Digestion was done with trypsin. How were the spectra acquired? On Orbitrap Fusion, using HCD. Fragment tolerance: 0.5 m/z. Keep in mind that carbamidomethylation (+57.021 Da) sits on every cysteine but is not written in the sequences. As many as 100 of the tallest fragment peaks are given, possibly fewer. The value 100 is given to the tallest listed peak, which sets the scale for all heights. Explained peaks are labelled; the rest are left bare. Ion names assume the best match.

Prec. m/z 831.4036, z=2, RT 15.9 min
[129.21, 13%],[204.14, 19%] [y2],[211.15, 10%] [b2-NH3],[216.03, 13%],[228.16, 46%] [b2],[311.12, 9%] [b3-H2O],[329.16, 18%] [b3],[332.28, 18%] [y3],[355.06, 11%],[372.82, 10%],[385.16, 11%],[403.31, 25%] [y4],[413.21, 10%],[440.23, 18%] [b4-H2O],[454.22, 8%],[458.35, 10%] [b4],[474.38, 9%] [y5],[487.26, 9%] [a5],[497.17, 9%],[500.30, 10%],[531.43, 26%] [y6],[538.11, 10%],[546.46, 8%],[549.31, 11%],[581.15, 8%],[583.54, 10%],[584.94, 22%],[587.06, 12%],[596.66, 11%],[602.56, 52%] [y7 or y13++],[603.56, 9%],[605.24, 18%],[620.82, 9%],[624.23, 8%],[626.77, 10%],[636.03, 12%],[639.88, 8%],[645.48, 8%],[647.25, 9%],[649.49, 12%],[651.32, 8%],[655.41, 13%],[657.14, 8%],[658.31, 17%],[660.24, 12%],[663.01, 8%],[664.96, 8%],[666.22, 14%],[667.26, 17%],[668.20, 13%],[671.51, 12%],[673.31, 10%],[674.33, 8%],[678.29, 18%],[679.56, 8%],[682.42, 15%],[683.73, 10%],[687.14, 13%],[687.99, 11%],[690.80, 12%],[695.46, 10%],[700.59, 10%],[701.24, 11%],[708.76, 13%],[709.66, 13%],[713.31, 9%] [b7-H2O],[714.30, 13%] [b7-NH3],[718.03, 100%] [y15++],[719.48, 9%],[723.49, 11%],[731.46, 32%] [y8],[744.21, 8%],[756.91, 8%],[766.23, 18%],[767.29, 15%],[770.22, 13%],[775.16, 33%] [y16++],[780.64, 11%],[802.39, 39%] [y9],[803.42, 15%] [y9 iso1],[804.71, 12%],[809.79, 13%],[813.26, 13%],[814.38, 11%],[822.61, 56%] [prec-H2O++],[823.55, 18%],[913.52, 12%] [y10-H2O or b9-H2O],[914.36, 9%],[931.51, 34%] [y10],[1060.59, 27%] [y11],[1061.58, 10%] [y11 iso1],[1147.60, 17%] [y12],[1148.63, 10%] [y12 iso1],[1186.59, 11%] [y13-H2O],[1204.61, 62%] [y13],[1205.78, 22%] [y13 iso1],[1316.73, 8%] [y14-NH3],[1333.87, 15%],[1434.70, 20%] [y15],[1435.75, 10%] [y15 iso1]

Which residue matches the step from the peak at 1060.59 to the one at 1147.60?
The peaks are 87.01 apart, matching serine (S) with residue mass 87.03.

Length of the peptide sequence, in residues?
17 residues long.

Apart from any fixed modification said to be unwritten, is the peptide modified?
Modifications to report: none.

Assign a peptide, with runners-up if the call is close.
INTEGSEEAEAGAAKGK, 99%

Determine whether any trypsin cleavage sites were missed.
1 missed: after K15.

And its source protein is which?
Ferritin-like domain-containing protein (KEC54_20385, A0AAX3WBF3), residues 158 to 174.

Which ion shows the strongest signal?
The m/z 718.03 peak is y15++, meaning the last 15 residues (TEGSEEAEAGAAKGK), charge 2+.

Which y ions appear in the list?
y2, y3, y4, y5, y6, y8, y9, y10, y11, y12, y13, y15 and y16.